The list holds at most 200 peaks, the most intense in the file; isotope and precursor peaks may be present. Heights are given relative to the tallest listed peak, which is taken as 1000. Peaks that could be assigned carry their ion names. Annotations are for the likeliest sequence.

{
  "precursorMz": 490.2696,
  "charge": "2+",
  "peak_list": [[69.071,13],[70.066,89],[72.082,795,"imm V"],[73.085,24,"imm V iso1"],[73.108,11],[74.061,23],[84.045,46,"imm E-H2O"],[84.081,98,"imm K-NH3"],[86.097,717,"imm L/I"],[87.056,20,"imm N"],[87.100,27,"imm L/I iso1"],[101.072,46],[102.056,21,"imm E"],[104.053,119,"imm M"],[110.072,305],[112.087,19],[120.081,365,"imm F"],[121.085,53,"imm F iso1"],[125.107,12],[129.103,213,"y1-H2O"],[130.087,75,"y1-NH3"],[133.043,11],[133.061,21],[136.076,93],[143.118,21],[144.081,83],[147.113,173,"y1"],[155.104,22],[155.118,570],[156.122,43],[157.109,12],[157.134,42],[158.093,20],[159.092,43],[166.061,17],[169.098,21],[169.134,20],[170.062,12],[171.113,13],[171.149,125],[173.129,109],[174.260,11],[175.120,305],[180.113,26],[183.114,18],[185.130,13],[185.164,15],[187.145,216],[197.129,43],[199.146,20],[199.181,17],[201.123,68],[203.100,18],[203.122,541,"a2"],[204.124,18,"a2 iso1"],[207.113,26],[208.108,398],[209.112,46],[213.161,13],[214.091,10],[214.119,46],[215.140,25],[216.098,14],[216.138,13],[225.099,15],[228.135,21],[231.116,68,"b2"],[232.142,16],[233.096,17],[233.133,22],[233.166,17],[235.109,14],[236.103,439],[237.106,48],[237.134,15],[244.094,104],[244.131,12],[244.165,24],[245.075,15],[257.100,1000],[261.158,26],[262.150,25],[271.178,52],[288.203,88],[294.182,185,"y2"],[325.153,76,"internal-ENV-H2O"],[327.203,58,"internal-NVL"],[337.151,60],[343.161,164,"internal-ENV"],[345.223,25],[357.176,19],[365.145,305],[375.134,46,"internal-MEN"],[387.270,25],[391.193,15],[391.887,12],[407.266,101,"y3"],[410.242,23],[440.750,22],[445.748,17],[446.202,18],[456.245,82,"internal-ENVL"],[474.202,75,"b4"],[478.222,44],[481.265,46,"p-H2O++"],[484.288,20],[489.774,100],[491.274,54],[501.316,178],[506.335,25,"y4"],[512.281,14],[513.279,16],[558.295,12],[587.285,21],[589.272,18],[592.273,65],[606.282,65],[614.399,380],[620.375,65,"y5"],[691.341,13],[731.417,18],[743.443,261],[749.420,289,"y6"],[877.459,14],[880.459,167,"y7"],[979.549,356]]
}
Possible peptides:
- VMENVLFK (confidence 98%)
Modified residues: none
Intensity explained: 39%
Bonds covered: 7 of 7
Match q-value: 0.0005
Source protein: 2-methylcitrate dehydratase (SMACR_01359, A0A8S8ZW27)
Organism: Sordaria macrospora
Measured neutral mass: 978.525 Da
Stretches of unproven order: none

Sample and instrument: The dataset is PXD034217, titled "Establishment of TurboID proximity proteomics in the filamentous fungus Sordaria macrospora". Sample: Sordaria macrospora. Sample details: material: mycelium; medium: Sordaria Westergaard's medium with 50 nM biotin and 40 mg/L arginine; time: 4 days growth; treatment: biotin boost 10 µM, 30 min; extract: biotin affinity purification (Strep-Tactin). For digestion, trypsin was used. Run on Q Exactive HF. Where isotope peaks gave a fragment's charge, it was converted to its singly charged m/z.